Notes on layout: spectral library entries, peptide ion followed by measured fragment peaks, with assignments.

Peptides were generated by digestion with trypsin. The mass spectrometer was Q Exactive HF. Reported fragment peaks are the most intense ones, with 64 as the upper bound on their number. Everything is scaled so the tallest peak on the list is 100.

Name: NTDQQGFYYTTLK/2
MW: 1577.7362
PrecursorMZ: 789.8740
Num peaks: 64
171.076 37
181.060 7
188.102 69 a2
198.086 21 b2-H2O
199.071 31 b2-NH3
216.077 5
216.097 100 b2
217.080 7 TD internal
226.081 7
227.065 12
240.096 12
244.091 27 DQ internal
257.123 5 QQ internal
260.195 24 y2
296.087 6
297.119 6
311.098 12
313.115 22 b3-H2O
314.097 12 b3-NH3
327.129 18 TDQ-H2O internal
329.107 12
330.142 14
331.122 22 b3
337.114 14
345.138 5 TDQ internal
348.150 28
355.124 13
357.174 5
361.242 47 y3
368.158 17 GFY internal
372.150 6 DQQ internal
399.166 6
410.170 6 YYT-H2O internal
416.188 7
428.181 5 YYT internal
429.175 12
441.171 7 b4-H2O
442.158 12 b4-NH3
444.186 7
451.194 6
459.182 17 b4
462.292 60 y4
479.192 5
531.223 7 GFYY internal
607.256 6
614.262 7
615.804 5 y10-H2O²⁺
625.353 58 y5
697.296 5
935.477 21 y7
936.494 7
974.485 6 y8-H2O
992.505 98 y8
1102.541 6 y9-H2O
1103.542 26 y9-NH3
1120.561 41 y9
1122.580 5
1152.551 7
1214.568 6
1223.603 5
1230.612 5 y10-H2O
1231.603 24 y10-NH3
1248.628 14 y10
1363.646 27 y11
Est. probability: 0.99

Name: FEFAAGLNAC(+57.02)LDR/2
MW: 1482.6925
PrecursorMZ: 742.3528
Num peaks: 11
175.118 24 y1
219.112 21 FA internal
249.123 68 a2
277.118 100 b2
424.184 22 b3
748.339 24 y6
918.441 76 y8
989.485 73 y9
1060.518 49 y10
1207.590 18 y11
1208.611 16
Est. probability: 0.99

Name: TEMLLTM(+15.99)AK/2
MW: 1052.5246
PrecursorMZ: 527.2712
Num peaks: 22
168.066 8
185.092 15
187.144 6
203.103 97 a2
203.118 8
217.137 26
218.151 6 y2
231.098 100 b2
353.158 9
362.136 9 b3
365.187 11 y3
402.237 13 y4-CH4SO
466.234 25 y4
481.821 30
515.323 27 y5-CH4SO
579.319 30 y5
628.404 12 y6-CH4SO
692.396 9 y6
747.206 9
759.446 25 y7-CH4SO
823.441 11 y7
824.450 11
Est. probability: 0.99

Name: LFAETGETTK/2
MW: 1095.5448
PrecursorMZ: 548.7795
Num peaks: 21
173.127 6
175.118 4
191.117 5 FA-CO internal
201.123 8
219.112 5 FA internal
233.164 100 a2
248.160 7 y2
261.159 42 b2
332.197 6 b3
349.208 18 y3
357.247 5
493.841 5
535.273 19 y5
636.318 39 y6
747.346 7 y7-H2O
765.357 20 y7
818.387 17 y8-H2O
836.398 88 y8
838.416 5
913.060 5
983.465 15 y9
Est. probability: 0.99

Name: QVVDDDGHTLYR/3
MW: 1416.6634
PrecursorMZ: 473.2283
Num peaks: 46
155.118 11
159.112 8
161.091 5
167.092 6 GH-CO internal
171.148 11 VV-CO internal
173.127 6
175.118 42 y1
178.060 7
182.128 58
183.112 63
183.128 7
185.055 6
185.128 11
187.107 7
187.144 13 TL-CO internal
195.087 23 GH internal
199.143 25 VV internal
199.180 12
200.139 36 a2
203.066 7
206.092 6
210.123 38 b2-H2O
215.138 8 TL internal
293.060 7
312.226 11
321.154 9 y2-NH3
336.185 8 y5-H2O²⁺
338.181 12 y2
345.189 25 y5²⁺
353.156 7
364.695 23 y6-H2O²⁺
373.699 7 y6²⁺
410.679 10
422.207 10 y7-H2O²⁺
431.211 26 y7²⁺
451.266 36 y3
479.723 8 y8-H2O²⁺
488.725 11 y8²⁺
537.235 22 y9-H2O²⁺
546.237 43 y9²⁺
552.311 100 y4
689.369 28 y5
711.295 9 b7-H2O
746.393 23 y6
899.807 8
1091.473 10 y9
Est. probability: 0.99